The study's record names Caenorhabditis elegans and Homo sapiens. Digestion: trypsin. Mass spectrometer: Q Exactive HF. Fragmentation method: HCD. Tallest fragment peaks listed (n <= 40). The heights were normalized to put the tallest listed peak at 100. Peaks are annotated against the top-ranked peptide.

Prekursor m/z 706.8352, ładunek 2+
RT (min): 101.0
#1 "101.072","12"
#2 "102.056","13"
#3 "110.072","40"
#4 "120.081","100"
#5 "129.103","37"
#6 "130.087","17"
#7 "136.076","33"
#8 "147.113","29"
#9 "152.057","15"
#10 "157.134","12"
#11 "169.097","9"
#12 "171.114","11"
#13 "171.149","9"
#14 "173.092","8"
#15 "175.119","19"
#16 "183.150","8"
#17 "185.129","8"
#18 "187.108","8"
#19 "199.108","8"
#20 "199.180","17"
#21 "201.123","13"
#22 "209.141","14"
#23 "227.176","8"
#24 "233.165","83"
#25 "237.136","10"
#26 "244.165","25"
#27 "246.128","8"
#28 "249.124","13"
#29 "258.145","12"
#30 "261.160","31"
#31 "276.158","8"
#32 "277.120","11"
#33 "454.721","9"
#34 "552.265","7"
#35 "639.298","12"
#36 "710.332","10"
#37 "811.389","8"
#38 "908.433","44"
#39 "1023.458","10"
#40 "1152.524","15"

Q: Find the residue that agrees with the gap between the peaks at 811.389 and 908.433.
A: The peaks are 97.044 apart, matching proline (P) with residue mass 97.053.

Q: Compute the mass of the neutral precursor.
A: 1411.656 Da, i.e. (m/z − 1.00728) × 2.

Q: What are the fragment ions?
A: 147.113 = y1, 276.158 = y2, 552.265 = y4, 639.298 = y5, 710.332 = y6, 811.389 = y7, 908.433 = y8, 454.721 = y8 2+, 1023.458 = y9, 261.160 = b2, 129.103 = y1-H2O, 130.087 = y1-NH3, 258.145 = y2-H2O, 233.165 = a2, 171.114 = PT-CO internal, 173.092 = TA internal, 199.108 = PT internal, 249.124 = FE-CO internal, 277.120 = FE internal, 102.056 = Imm-E, 120.081 = Imm-F

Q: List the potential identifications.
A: LFEDPTASFEEK (almost certain, 99%)